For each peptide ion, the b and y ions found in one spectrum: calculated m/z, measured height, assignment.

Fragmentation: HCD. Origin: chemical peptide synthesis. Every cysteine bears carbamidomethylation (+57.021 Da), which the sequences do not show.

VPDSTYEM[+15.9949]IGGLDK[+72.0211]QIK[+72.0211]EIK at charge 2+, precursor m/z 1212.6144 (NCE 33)
147.11 | 212 = y1; 197.13 | 100 = b2; 260.20 | 245 = y2; 312.16 | 258 = b3
389.24 | 193 = y3; 399.19 | 111 = b4; 500.24 | 102 = b5; 589.36 | 628 = y4
702.44 | 411 = y5; 792.34 | 249 = b7; 830.50 | 179 = y6; 939.38 | 203 = b8
1030.61 | 388 = y7; 1052.46 | 150 = b9; 1145.64 | 345 = y8; 1258.73 | 159 = y9
1315.75 | 253 = y10; 1372.77 | 999 = y11; 1394.61 | 84 = b13; 1485.85 | 297 = y12
1632.89 | 91 = y13; 1761.93 | 146 = y14

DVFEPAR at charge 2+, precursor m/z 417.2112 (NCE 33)
175.12 | 513 = y1; 215.10 | 165 = b2; 246.16 | 32 = y2; 343.21 | 965 = y3
362.17 | 10 = b3; 472.25 | 240 = y4; 619.32 | 999 = y5

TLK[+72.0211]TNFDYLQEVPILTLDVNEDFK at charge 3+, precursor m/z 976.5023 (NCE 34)
147.11 | 347 = y1; 205.11 | 274 = y3 2+; 215.14 | 233 = b2; 294.18 | 294 = y2
415.26 | 200 = b3; 652.29 | 282 = y5; 751.36 | 193 = y6; 777.41 | 130 = b6
866.39 | 359 = y7; 892.44 | 393 = b7; 979.47 | 346 = y8; 1055.50 | 325 = b8
1080.52 | 548 = y9; 1193.60 | 289 = y10; 1403.74 | 999 = y12

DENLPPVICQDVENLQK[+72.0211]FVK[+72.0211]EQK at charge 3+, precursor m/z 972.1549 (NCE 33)
147.11 | 243 = y1; 245.08 | 945 = b2; 275.17 | 146 = y2; 359.12 | 999 = b3
404.21 | 198 = y3; 472.20 | 196 = b4; 604.33 | 509 = y4; 703.39 | 253 = y10 2+
703.40 | 253 = y5; 850.47 | 306 = y6; 878.46 | 92 = b8; 1050.58 | 239 = y7
1178.64 | 140 = y8; 1291.73 | 95 = y9; 1534.81 | 66 = y11

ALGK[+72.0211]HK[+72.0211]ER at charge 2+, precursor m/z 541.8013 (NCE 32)
175.12 | 271 = y1; 185.13 | 430 = b2; 242.15 | 44 = b3; 304.16 | 196 = y2
321.17 | 201 = y4 2+; 421.23 | 128 = y5 2+; 442.27 | 79 = b4; 449.74 | 860 = y6 2+
454.75 | 23 = b7 2+; 504.28 | 297 = y3; 506.28 | 516 = y7 2+; 641.34 | 873 = y4
779.44 | 47 = b6; 841.45 | 70 = y5; 898.47 | 999 = y6; 908.48 | 30 = b7
1011.56 | 11 = y7

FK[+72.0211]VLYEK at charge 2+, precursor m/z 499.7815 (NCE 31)
147.11 | 999 = y1; 276.16 | 348 = y2; 348.19 | 554 = b2; 362.21 | 7 = b5 2+
426.25 | 78 = y6 2+; 439.22 | 410 = y3; 447.26 | 263 = b3; 552.30 | 495 = y4
560.34 | 92 = b4; 651.37 | 946 = y5; 851.49 | 280 = y6

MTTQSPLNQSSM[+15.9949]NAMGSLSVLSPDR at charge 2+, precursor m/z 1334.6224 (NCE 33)
175.12 | 679 = y1; 233.10 | 145 = b2; 334.14 | 99 = b3; 387.20 | 759 = y3
474.23 | 999 = y4; 549.23 | 104 = b5; 587.31 | 483 = y5; 686.38 | 216 = y6
773.42 | 540 = y7; 886.50 | 210 = y8; 973.53 | 190 = y9; 1001.47 | 107 = b9
1030.55 | 834 = y10; 1161.59 | 493 = y11; 1232.63 | 322 = y12; 1346.67 | 303 = y13
1493.71 | 111 = y14; 1580.74 | 157 = y15; 1667.77 | 212 = y16

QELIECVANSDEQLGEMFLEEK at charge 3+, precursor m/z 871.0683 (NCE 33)
147.11 | 138 = y1; 258.11 | 286 = b2; 276.16 | 207 = y2; 371.19 | 360 = b3
405.20 | 211 = y3; 484.28 | 149 = b4; 518.28 | 266 = y4; 613.32 | 144 = b5
665.35 | 285 = y5; 773.35 | 135 = b6; 796.39 | 271 = y6; 872.42 | 143 = b7
925.43 | 177 = y7; 943.46 | 98 = b8; 982.46 | 999 = y8; 1057.50 | 33 = b9
1095.54 | 349 = y9; 1223.60 | 82 = y10; 1259.56 | 24 = b11; 1352.64 | 55 = y11
1467.67 | 50 = y12; 1516.66 | 18 = b13; 1554.70 | 36 = y13; 1668.74 | 26 = y14

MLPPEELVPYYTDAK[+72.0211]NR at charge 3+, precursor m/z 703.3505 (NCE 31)
175.12 | 443 = y1; 245.13 | 262 = b2; 280.66 | 11 = y4 2+; 289.16 | 233 = y2
338.17 | 32 = y5 2+; 388.70 | 74 = y6 2+; 439.24 | 45 = b4; 470.23 | 198 = y7 2+
489.28 | 304 = y3; 551.76 | 13 = y8 2+; 560.32 | 639 = y4; 600.29 | 595 = y9 2+
675.34 | 768 = y5; 697.32 | 237 = b6; 776.39 | 999 = y6; 810.41 | 367 = b7
835.41 | 13 = y13 2+; 883.93 | 11 = y14 2+; 909.48 | 262 = b8; 932.46 | 246 = y15 2+
939.45 | 822 = y7; 1006.53 | 20 = b9; 1102.52 | 312 = y8; 1169.59 | 27 = b10
1199.57 | 726 = y9; 1298.64 | 60 = y10; 1332.65 | 8 = b11; 1540.76 | 4 = y12
1766.86 | 4 = y14

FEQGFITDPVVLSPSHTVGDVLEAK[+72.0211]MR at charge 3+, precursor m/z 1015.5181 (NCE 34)
175.12 | 471 = y1; 277.12 | 549 = b2; 405.18 | 195 = b3; 462.20 | 188 = b4
577.31 | 293 = y4; 609.27 | 205 = b5; 706.36 | 194 = y5; 714.37 | 171 = y12 2+
806.41 | 240 = y14 2+; 849.93 | 374 = y15 2+; 918.51 | 544 = y7; 956.00 | 211 = y17 2+
1054.06 | 961 = y19 2+; 1090.56 | 702 = y9; 1162.10 | 308 = y21 2+; 1189.62 | 402 = y10
1218.64 | 240 = y22 2+; 1290.67 | 484 = y11; 1514.76 | 195 = y13; 1611.82 | 999 = y14
1698.85 | 582 = y15; 1811.93 | 234 = y16